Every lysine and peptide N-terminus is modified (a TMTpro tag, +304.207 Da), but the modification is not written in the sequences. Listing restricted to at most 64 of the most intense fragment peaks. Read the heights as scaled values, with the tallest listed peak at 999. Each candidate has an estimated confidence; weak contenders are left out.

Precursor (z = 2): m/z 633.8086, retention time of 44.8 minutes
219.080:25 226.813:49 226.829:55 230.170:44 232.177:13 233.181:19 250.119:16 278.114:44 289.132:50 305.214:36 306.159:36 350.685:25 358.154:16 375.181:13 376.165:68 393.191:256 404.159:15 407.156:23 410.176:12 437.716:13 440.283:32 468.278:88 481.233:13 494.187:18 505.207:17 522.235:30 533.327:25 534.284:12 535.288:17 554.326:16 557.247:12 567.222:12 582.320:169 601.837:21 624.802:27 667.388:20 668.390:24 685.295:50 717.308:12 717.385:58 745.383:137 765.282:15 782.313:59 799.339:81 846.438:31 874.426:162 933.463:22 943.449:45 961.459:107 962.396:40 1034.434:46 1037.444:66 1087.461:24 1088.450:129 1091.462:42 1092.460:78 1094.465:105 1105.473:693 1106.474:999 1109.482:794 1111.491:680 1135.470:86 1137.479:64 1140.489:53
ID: YNYESMR
Estimated probability: 0.99
Monoisotopic mass: 1265.6035 Da; Precursor mass error: -0.7 ppm; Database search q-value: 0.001; Protein's organism: Bdellovibrio bacteriovorus; Precursor neutral mass: 1265.603 Da; Residues whose order the peaks leave open: M6-R7
Peak annotations: [(393.191, "y3"), (582.320, "b2"), (874.426, "b4"), (745.383, "b3"), (961.459, "b5"), (468.278, "b1"), (799.339, "y6"), (376.165, "y3-NH3"), (782.313, "y6-NH3"), (717.385, "a3"), (289.132, "y2-NH3"), (685.295, "y5"), (943.449, "b5-H2O"), (306.159, "y2"), (305.214, "whole tag"), (440.283, "a1"), (522.235, "y4"), (624.802, "prec-H2O++"), (407.156, "internal NYE"), (933.463, "a5"), (494.187, "internal NYES"), (505.207, "y4-NH3"), (554.326, "a2"), (375.181, "y3-H2O")]

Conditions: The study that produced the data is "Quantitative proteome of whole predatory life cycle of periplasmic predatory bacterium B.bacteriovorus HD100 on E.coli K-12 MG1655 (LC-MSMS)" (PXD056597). This sample is of Bdellovibrio bacteriovorus HD100 origin. Conditions of this sample: strain: HD100 and K-12 MG1655; material: cell pellet; genotype: wild type; medium: Ca/HEPES buffer. The proteins had been digested by trypsin. The instrument was Orbitrap Fusion Lumos.